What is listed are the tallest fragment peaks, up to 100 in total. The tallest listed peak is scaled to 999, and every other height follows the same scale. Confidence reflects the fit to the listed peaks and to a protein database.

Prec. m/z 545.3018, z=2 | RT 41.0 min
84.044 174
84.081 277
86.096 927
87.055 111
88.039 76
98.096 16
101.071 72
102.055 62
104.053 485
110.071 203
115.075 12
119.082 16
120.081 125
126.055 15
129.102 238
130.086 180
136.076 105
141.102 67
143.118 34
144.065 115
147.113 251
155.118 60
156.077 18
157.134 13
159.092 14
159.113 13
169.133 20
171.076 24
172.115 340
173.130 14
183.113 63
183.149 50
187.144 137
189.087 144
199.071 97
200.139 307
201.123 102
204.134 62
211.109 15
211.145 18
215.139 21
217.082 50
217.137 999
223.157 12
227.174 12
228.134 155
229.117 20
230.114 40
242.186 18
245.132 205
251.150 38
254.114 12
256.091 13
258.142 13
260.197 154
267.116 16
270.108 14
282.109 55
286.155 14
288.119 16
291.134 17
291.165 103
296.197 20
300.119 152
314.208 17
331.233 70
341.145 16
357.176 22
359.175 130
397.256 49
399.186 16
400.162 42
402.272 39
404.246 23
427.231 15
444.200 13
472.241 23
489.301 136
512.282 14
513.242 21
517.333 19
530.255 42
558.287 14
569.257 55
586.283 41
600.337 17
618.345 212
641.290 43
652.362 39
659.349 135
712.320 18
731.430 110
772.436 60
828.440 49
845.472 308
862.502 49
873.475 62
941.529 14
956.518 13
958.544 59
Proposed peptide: MLNIESAALK [low]; MINIESAALK [low]
I/L variants: identical fragment masses.
Neutral mass: 1088.589 Da
Peaks accounted for (top candidate):
mz,ion
147.11,y1+
260.20,y2+
331.23,y3+
402.27,y4+
489.30,y5+
618.35,y6+
731.43,y7+
845.47,y8+
958.54,y9+
245.13,b2+
359.18,b3+
129.10,y1-H2O+
130.09,y1-NH3+
242.19,y2-H2O+
314.21,y3-NH3+
600.34,y6-H2O+
828.44,y8-NH3+
941.53,y9-NH3+
217.14,a2+
200.14,int(LN-CO)
228.13,int(LN)
230.11,int(SAA)
270.11,int(ESA-H2O)
288.12,int(ESA)
357.18,int(NIE)
84.04,Imm-E-H2O
84.08,Imm-K-NH3
86.10,Imm-L/I
87.06,Imm-N
102.06,Imm-E
104.05,Imm-M
Likely co-fragmented peptide: DTTLFDHLK, 2+, precursor 545.28. Ions: b2+ 217.08, y3+ 397.26, y4+ 512.28, y5+ 659.35, y6+ 772.44

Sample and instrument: Experimental condition: organism: Helicobacter pylori. The proteins underwent trypsin digestion.